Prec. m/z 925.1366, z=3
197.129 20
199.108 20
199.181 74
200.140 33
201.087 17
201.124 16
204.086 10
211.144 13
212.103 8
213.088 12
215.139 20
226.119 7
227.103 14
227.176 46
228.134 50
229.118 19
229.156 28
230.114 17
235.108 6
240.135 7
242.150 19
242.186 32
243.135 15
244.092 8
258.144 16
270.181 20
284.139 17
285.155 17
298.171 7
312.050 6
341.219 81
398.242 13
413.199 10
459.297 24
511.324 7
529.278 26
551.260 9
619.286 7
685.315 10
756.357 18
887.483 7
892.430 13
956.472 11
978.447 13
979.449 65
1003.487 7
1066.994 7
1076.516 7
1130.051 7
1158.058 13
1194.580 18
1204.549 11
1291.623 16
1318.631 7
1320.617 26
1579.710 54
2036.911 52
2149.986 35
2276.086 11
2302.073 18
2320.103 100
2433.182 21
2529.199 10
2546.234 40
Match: LLNLGLITESQAHTLEDEVAEALQK + a calcium ion in place of two protons (+37.947 Da) (site open) - 0.40
Precursor neutral mass: 2772.388 Da
Peak annotations: 2320.103 (y21), 341.219 (b3), 199.181 (a2), 2036.911 (y18), 227.176 (b2), 2149.986 (y19), 459.297 (y4), 2433.182 (y22), 2302.073 (y21-H2O), 285.155 (int. NLG), 258.144 (y2-NH3), 398.242 (int. LNLG), 1158.058 (b21++), 2529.199 (y23-H2O), 887.483 (y8), 1066.994 (y19-NH3++), 511.324 (b5)

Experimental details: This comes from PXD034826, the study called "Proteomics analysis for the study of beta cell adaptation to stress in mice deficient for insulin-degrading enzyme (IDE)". The sample was sourced from Mus musculus. Sample conditions: strain: NOD; material: pancreatic islets. The protease used was trypsin. The data come from timsTOF. These are deconvoluted peaks, so an ion of higher charge, the precursor included, can appear at its 1+ m/z.